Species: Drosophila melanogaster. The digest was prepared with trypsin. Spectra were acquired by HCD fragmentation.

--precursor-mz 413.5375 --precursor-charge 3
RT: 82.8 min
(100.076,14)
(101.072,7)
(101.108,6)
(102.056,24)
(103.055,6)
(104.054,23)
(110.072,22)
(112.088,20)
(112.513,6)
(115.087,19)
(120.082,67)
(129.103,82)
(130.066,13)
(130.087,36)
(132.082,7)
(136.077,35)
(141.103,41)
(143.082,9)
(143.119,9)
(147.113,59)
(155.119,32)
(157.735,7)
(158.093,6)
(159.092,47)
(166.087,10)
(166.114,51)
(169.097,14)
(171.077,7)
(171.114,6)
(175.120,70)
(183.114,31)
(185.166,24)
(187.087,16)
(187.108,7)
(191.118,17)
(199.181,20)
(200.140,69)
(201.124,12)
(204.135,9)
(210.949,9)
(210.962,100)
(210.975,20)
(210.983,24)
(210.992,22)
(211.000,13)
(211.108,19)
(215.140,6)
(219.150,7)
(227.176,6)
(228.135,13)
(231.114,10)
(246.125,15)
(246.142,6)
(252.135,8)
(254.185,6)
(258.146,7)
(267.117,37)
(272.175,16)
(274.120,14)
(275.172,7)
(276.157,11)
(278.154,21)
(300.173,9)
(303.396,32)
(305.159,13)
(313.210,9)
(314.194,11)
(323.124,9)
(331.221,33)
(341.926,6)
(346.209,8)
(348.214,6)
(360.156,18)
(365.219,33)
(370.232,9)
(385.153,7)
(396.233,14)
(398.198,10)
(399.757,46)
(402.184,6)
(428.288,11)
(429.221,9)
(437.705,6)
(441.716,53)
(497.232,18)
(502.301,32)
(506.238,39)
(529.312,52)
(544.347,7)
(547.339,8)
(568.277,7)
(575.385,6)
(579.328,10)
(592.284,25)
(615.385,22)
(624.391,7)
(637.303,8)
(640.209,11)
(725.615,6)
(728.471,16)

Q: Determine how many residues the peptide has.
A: Length: 9 residues.

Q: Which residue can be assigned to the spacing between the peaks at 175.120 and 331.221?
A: The gap equals 156.101 and corresponds to arginine (R), which has a residue mass of 156.101.

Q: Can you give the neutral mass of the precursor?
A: A neutral mass of 1237.591 Da follows from (m/z − 1.00728) × 3.

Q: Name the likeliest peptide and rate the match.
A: NLESWYDRR - near certain, 99%

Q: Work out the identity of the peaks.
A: 102.06 = Imm-E, 112.09 = Imm-R-NH3, 136.08 = Imm-Y, 158.09 = y1-NH3, 159.09 = Imm-W, 166.11 = y2^2, 175.12 = y1, 200.14 = a2, 211.11 = b2-NH3, 228.14 = b2, 305.16 = y4^2, 313.21 = y2-H2O, 314.19 = y2-NH3, 331.22 = y2, 398.20 = y5^2, 429.22 = y3-NH3, 441.72 = y6^2, 497.23 = y7-H2O^2, 506.24 = y7^2, 592.28 = y4-NH3

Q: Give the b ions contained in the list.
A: b2.

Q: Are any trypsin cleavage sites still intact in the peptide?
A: Cleavage did not occur after R8; the total is 1.